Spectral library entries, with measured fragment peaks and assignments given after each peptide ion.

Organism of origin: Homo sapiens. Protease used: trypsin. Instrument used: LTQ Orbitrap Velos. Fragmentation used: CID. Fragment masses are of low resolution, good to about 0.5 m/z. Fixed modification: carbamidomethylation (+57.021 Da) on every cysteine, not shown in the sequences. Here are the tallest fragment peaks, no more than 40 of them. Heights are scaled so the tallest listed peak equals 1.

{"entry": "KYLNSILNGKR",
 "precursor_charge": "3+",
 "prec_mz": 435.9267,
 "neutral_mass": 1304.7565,
 "mz": [175.06,234.07,262.09,289.72,294.20,303.61,337.47,346.29,350.72,351.78,360.20,375.24,401.31,402.60,408.32,409.66,413.08,416.82,418.28,419.23,420.45,424.62,426.08,427.00,427.75,466.37,474.26,475.16,488.44,516.60,587.37,588.42,606.33,609.39,645.39,686.50,700.52,719.43,720.48,832.49],
 "intensity": [0.12,0.14,0.13,0.12,0.58,0.09,0.10,0.43,0.21,0.19,0.36,0.32,0.12,0.23,0.40,0.18,0.10,0.74,0.31,0.12,0.16,0.17,0.19,0.48,0.20,0.25,0.98,0.19,0.12,0.22,1.00,0.13,0.43,0.37,0.09,0.23,0.10,0.65,0.12,0.11],
 "ion": ["y(1)","","","","y(5)++","b(5)++","","","y(6)++","","y(3)","","","","","","","b(7)++","","","","","","","","","y(4)","y(4) M+1","","","y(5)","y(5) M+1","b(5)","","","","y(6)","b(6)","b(6) M+1","b(7)"]}
Posterior probability: 99%